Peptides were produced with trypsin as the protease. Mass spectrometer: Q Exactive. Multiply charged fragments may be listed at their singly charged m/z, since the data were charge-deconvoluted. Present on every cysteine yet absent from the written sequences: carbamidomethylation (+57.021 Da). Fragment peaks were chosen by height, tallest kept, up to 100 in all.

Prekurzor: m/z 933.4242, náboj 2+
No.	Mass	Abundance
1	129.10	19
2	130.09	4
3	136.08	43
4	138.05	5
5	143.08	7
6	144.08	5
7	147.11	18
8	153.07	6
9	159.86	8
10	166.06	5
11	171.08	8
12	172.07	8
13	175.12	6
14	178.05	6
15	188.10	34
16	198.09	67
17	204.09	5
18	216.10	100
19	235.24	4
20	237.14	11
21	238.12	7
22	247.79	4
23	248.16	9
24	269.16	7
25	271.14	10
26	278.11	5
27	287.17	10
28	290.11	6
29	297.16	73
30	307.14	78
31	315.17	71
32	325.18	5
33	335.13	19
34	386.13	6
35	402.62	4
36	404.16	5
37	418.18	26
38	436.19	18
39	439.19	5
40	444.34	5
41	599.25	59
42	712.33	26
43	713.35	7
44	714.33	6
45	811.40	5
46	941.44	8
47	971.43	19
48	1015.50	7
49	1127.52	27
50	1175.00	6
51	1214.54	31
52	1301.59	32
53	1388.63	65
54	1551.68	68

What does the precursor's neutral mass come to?
Evaluating 2 × (m/z − 1.00728) gives 1864.834 Da.

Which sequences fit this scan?
NTVYSSSGVCVLYECK (very high)

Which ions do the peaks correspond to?
m/z 147.11: y1 +K
m/z 307.14: y2 +C
m/z 436.19: y3 +E
m/z 599.25: y4 +Y
m/z 712.33: y5 +L
m/z 811.40: y6 +V
m/z 971.43: y7 +C
m/z 1127.52: y9 +GV
m/z 1214.54: y10 +S
m/z 1301.59: y11 +S
m/z 1388.63: y12 +S
m/z 1551.68: y13 +Y
m/z 216.10: b2 +NT
m/z 315.17: b3 +V
m/z 129.10: y1-H2O
m/z 130.09: y1-NH3
m/z 290.11: y2-NH3
m/z 418.18: y3-H2O
m/z 198.09: b2-H2O
m/z 297.16: b3-H2O
m/z 188.10: a2
m/z 287.17: a3
m/z 404.16: int. SGVC
m/z 136.08: imm. Y

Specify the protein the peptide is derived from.
Protein kinase C-binding protein NELL2 (NELL2, Q99435), residues 347 to 362.

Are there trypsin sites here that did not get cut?
There are none.